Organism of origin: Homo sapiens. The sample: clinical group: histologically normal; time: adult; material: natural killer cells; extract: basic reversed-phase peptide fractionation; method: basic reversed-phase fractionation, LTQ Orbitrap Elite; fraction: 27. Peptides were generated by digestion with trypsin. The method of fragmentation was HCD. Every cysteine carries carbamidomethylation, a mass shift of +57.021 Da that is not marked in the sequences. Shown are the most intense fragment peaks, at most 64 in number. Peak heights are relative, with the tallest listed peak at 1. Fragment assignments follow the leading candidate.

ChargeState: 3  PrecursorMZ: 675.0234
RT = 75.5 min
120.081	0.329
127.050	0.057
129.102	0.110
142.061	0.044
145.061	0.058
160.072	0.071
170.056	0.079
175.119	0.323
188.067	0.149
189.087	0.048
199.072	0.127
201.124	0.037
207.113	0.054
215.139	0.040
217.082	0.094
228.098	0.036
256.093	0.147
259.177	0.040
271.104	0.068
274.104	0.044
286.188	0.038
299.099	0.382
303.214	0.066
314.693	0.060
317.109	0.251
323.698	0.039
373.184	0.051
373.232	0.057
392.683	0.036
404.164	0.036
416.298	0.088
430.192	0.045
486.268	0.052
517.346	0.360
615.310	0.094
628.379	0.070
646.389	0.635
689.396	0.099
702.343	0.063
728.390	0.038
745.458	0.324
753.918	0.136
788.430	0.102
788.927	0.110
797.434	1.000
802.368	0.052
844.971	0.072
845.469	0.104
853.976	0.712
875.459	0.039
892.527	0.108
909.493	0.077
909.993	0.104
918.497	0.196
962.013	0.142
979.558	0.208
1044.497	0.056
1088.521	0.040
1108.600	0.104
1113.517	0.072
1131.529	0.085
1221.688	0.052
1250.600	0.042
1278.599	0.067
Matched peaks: 120.081 F immonium; 160.072 a2; 170.056 b2-H2O; 175.119 y1; 188.067 b2; 189.087 internal SE-CO; 199.072 internal SE-H2O; 201.124 internal LS; 215.139 internal TL; 217.082 internal SE; 259.177 y4++; 286.188 y2-NH3; 299.099 b3-H2O; 303.214 y2; 314.693 y5-H2O++; 317.109 b3; 323.698 y5++; 373.184 internal SER; 373.232 y6++; 392.683 b7-H2O++; 416.298 y3; 430.192 b4; 486.268 internal LSER; 517.346 y4; 628.379 y5-H2O; 646.389 y5; 689.396 y11++; 745.458 y6; 753.918 y12++; 788.430 y13-H2O++; 788.927 y13-NH3++; 797.434 y13++; 802.368 b7; 844.971 y14-H2O++; 845.469 y14-NH3++; 853.976 y14++; 892.527 y7; 909.493 y15-H2O++; 909.993 y15-NH3++; 918.497 y15++; 962.013 y16++; 979.558 y8; 1044.497 b9; 1108.600 y9; 1113.517 b10-H2O; 1131.529 b10; 1221.688 y10; 1250.600 a11; 1278.599 b11
Peptide call: (carb)-GSELSERIESFVETLKR 0.99
Mods: carbamylation on the N-terminus; Elemental formula: C86H143N25O31; Theoretical neutral mass: 2022.0382 Da; Intensity explained: 89%; Cleavages seen: 16 of 16; Observed mass: 2022.048 Da